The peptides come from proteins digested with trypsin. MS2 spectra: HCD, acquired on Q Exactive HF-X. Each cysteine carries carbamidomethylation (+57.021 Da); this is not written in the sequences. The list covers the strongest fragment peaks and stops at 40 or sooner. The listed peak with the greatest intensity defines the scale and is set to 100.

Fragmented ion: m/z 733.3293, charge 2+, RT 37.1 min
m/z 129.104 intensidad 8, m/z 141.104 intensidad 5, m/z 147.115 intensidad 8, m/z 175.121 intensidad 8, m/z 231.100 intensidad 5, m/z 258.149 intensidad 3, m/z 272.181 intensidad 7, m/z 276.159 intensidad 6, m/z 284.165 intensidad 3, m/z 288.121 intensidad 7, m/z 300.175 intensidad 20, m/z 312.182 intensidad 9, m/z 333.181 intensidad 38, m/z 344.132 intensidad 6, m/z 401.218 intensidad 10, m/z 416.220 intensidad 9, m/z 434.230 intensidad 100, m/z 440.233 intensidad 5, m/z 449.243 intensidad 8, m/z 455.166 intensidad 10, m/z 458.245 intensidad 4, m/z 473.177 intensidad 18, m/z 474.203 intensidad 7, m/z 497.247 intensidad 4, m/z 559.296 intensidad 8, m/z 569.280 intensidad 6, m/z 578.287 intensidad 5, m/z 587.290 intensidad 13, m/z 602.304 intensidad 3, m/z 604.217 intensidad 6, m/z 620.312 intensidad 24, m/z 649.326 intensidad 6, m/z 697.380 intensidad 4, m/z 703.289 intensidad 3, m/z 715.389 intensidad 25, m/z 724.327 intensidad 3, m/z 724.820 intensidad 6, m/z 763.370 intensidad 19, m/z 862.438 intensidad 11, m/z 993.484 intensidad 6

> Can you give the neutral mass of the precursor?
It comes to 1464.644 Da, via (m/z − 1.00728) × 2.

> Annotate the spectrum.
175.121 (y1); 312.182 (y2); 449.243 (y3); 578.287 (y4); 649.326 (y5); 763.370 (y6); 862.438 (y7); 993.484 (y8); 497.247 (y8++); 344.132 (b3); 473.177 (b4); 604.217 (b5); 703.289 (b6); 455.166 (b4-H2O); 724.327 (parent-H2O++); 724.820 (parent-NH3++)

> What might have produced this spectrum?
(pyro)-QMTEMVNAEHHR (confidence 99%)

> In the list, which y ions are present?
y1, y2, y3, y4, y5, y6, y7 and y8.

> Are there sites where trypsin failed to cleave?
No.